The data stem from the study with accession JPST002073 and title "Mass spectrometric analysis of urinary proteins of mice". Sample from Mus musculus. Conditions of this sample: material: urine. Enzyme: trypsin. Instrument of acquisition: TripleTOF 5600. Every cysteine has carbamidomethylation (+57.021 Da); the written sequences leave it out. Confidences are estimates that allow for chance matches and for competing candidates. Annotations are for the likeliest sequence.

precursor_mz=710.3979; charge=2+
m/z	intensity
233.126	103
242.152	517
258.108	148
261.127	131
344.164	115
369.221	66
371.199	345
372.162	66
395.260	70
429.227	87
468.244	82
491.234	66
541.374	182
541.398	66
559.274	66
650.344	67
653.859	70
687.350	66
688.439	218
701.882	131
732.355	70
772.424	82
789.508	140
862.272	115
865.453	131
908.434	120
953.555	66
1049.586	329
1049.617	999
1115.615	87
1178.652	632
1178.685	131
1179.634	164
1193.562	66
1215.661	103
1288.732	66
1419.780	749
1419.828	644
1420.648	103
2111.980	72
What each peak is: 242.152 -> b2 | 258.108 -> internal-QE | 261.127 -> internal-PY | 371.199 -> b3 | 468.244 -> b4 | 541.374 -> y5 | 653.859 -> y11++ | 688.439 -> y6 | 701.882 -> parent-NH3++ | 732.355 -> b6 | 1049.617 -> y9 | 1178.652 -> y10
Proposed peptide: IQEPYTFPAILK
Confidence in the match: near certain, 99%
Elemental formula: C69H106N14O18
Theoretical neutral mass: 1418.7810 Da
Precursor error: +0.2 ppm
Share of listed intensity explained: 47%
Cleavages seen: 6 of 11
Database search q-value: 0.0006
Source protein: N-acetylglucosamine-6-sulfatase (Gns, Q8BFR4)
Protein positions: 118-129
Taxon: Mus musculus
Residues the ladder does not order: Y5-T6, P8-K12